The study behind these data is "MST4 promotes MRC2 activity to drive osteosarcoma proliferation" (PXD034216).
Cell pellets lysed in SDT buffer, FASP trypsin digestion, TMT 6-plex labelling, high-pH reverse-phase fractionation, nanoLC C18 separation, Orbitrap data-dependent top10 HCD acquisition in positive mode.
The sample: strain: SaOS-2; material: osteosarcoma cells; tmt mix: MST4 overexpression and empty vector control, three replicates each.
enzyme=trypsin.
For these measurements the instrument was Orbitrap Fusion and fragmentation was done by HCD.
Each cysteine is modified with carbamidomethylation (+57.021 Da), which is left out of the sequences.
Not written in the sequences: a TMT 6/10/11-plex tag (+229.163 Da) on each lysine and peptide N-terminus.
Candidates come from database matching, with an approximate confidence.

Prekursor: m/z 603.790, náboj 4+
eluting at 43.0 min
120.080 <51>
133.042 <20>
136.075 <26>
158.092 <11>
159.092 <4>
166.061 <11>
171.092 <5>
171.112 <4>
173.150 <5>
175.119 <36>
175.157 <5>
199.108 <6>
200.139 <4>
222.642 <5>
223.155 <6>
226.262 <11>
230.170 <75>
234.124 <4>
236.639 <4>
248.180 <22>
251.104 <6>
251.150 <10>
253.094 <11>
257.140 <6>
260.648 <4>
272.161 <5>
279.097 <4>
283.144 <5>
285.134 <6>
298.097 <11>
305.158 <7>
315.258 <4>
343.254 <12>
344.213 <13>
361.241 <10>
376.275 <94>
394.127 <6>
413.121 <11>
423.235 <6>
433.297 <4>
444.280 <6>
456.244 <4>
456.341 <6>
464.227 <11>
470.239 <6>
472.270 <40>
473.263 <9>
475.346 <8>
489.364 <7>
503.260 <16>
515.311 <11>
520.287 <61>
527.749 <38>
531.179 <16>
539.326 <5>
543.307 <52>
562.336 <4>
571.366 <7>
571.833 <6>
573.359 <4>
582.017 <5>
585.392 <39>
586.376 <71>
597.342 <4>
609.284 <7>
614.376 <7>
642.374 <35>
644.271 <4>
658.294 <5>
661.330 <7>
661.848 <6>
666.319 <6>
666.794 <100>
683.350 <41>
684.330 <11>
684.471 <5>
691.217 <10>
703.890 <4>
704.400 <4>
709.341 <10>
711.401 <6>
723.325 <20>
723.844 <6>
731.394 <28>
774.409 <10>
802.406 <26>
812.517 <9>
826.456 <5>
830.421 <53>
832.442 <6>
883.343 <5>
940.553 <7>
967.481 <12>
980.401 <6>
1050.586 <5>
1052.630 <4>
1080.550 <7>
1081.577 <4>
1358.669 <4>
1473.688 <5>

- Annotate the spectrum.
  immonium F	120.08
immonium C(cam)	133.04
immonium Y	136.08
y1-NH3	158.09
int AV	171.11
y1	175.12
int PT	199.11
int IH-CO	223.16
tag ion	230.17
int DY-CO	251.10
int IH	251.15
int HD	253.09
int HF-CO	257.14
y4++	260.65
int DY	279.10
int HF	285.13
int CH	298.10
y2-NH3	305.16
b1	344.21
int DYD	394.13
int CHD	413.12
y3	423.24
a2	444.28
b6++	470.24
b2	472.27
y4-NH3	503.26
a3	515.31
y4	520.29
b7++	527.75
int HDYD	531.18
b3	543.31
b8++	609.28
b4	642.37
y5-NH3	666.32
b9++	666.79
y5	683.35
a5	774.41
b5	802.41
y6	830.42
y7	967.48
y8	1080.55
y11	1473.69

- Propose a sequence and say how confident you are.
  NQAVCHDYDIHFYPTFR (near certain)

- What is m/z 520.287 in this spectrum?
  The ion observed at m/z 520.287 is y4. It represents the last 4 residues (PTFR), charge 1+.

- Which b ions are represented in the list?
  b1, b2, b3, b4, b5, b6, b7, b8 and b9.